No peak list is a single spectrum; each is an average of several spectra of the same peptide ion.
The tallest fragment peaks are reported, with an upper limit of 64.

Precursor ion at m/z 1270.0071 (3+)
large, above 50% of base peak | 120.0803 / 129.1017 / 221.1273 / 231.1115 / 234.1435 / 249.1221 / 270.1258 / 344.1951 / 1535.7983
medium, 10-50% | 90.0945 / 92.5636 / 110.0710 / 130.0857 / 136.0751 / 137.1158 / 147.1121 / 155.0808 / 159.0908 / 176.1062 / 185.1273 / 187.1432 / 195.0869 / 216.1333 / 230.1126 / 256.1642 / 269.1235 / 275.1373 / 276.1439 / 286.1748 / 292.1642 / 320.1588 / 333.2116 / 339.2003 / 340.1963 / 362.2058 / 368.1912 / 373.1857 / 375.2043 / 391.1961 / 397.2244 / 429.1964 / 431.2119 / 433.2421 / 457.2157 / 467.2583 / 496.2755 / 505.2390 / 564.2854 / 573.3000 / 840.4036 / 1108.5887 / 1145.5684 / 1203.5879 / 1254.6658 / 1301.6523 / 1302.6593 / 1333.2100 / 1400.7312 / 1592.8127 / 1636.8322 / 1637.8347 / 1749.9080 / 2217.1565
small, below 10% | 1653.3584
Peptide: FTIAASFGNVHGVYKPGNVVLTPTILRDSQEYVSK
Posterior probability: 90%
Modified residues: none
Elemental formula: C174H271N45O51
Matched intensity: 70%
Cleavages seen: 13 of 34
Source protein: Fructose-bisphosphate aldolase class 2 (fbaA, P0AB71)
Organism: Escherichia coli
Order not shown by the fragments: F1-T2, A5-H11, G12-V13, Y14-K15, P16-L21, P23-D28, S29-E31
Fragment ions: 110.0710 (immonium H), 120.0803 (immonium F), 129.1017 (y1-H2O), 130.0857 (y1-NH3), 136.0751 (immonium Y), 147.1121 (y1), 155.0808 (internal-PG), 185.1273 (internal-IA), 195.0869 (internal-HG), 216.1333 (y2-H2O), 221.1273 (a2), 230.1126 (internal-AAS), 231.1115 (b2-H2O), 234.1435 (y2), 249.1221 (b2), 256.1642 (internal-IAA), 269.1235 (internal-PGN), 286.1748 (internal-TIA), 292.1642 (internal-YK), 320.1588 (internal-GVY), 333.2116 (y3), 344.1951 (b3-H2O), 362.2058 (b3), 368.1912 (internal-PGNV), 433.2421 (b4), 457.2157 (internal-HGVY), 467.2583 (internal-PGNVV), 496.2755 (y4), 564.2854 (b11-H2O(2+)), 840.4036 (y7), 1108.5887 (y20(2+)), 1145.5684 (b11), 1301.6523 (b13), 1302.6593 (b13 M+1), 1535.7983 (y13), 1592.8127 (b15), 1636.8322 (y14), 1637.8347 (y14 M+1)

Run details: The biological material was derived from Escherichia coli. Peptides were fragmented with HCD.